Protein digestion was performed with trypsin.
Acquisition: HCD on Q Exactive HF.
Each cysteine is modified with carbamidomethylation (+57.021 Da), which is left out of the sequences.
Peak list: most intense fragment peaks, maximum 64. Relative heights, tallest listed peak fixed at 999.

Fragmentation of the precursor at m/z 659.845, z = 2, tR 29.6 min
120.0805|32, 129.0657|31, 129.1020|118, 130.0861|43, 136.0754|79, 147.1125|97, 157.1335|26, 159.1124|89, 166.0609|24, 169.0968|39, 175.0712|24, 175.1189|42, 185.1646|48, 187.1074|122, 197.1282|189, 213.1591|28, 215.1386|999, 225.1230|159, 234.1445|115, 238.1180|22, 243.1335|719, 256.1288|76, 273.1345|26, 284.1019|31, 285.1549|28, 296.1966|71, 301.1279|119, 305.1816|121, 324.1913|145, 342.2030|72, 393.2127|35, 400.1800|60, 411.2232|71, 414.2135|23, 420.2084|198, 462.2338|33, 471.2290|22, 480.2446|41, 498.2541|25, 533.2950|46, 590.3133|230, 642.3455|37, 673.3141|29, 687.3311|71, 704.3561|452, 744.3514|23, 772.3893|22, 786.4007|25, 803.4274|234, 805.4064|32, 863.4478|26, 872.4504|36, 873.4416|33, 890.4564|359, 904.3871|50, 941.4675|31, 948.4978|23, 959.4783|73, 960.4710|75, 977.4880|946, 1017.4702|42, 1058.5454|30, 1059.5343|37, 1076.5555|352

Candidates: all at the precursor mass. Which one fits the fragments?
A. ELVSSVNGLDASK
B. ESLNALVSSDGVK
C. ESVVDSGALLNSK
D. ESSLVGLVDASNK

Choose A, ELVSSVNGLDASK.

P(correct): 99%
Ions assigned: {"a2": 215.1386, "y10": 977.4880, "b2": 243.1335, "y7": 704.3561, "y9": 890.4564, "y11": 1076.5555, "y8": 803.4274, "y6": 590.3133, "y4": 420.2084, "b2-H2O": 225.1230, "b3-H2O": 324.1913, "internal VS": 187.1074, "y3": 305.1816, "y1-H2O": 129.1020, "y2": 234.1445, "y1": 147.1125, "internal VS-CO": 159.1124, "y10-NH3": 960.4710, "y10-H2O": 959.4783, "b3": 342.2030, "y7-NH3": 687.3311, "b4-H2O": 411.2232, "internal NGLD": 400.1800, "internal LV-CO": 185.1646, "y5": 533.2950, "y1-NH3": 130.0861, "y10-H2O++": 480.2446, "internal VS-H2O": 169.0968, "y11-NH3": 1059.5343, "y9-H2O": 872.4504, "y8-H2O++": 393.2127, "y11-H2O": 1058.5454, "internal NGL": 285.1549, "internal LV": 213.1591, "b8": 786.4007, "b5-H2O": 498.2541, "internal SS": 175.0712}